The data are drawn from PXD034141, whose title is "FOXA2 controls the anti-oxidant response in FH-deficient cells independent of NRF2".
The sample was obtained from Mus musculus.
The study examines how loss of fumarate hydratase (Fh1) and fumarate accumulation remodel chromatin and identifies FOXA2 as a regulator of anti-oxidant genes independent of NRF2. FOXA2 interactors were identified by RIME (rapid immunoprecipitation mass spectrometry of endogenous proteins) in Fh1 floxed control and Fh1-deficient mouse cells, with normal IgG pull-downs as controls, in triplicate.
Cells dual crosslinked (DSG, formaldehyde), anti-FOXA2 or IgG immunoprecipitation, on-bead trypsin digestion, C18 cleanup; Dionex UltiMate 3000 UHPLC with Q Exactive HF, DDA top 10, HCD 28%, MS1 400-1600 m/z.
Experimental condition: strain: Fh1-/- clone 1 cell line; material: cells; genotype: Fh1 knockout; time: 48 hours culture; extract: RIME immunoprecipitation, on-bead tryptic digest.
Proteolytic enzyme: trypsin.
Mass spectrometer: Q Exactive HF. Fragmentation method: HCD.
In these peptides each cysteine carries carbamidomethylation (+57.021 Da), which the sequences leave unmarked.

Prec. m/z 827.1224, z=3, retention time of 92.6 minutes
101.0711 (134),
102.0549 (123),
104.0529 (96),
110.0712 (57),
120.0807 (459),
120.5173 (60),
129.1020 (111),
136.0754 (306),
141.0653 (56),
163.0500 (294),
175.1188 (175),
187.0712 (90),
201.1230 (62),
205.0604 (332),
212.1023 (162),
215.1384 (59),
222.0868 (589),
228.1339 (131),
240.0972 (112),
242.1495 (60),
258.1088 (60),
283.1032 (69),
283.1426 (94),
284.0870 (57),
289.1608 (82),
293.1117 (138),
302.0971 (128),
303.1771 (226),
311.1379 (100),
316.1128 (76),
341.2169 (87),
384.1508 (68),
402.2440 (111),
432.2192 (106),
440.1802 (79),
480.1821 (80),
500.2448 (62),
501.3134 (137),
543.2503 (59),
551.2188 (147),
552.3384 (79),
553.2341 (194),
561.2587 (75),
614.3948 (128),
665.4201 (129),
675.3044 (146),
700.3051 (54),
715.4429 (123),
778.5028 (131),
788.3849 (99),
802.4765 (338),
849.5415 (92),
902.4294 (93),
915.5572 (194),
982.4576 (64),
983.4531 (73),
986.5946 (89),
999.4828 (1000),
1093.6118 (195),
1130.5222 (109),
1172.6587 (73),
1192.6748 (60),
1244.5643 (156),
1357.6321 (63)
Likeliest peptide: K[Glutaryl]PLVIIAEDVDGEALSTLVLNR
Confidence: 0.70
Other possibilities: none
Measured neutral mass: 2478.345 Da
Assigned peaks: 175.12: y1 +R | 289.16: y2 +N | 402.24: y3 +L | 501.31: y4 +V | 614.39: y5 +L | 715.44: y6 +T | 802.48: y7 +S | 915.56: y8 +L | 986.59: y9 +A | 1172.66: y11 +GE | 552.34: b4 | 665.42: b5 +I | 778.50: b6 +I | 849.54: b7 +A | 1093.61: b9 +ED | 1192.67: b10 +V | 215.14: a1 | 240.10: int(GEA-H2O) | 258.11: int(GEA) | 284.09: int(DGE-H2O) | 302.10: int(DGE) | 316.11: int(AED) | 102.05: immonium E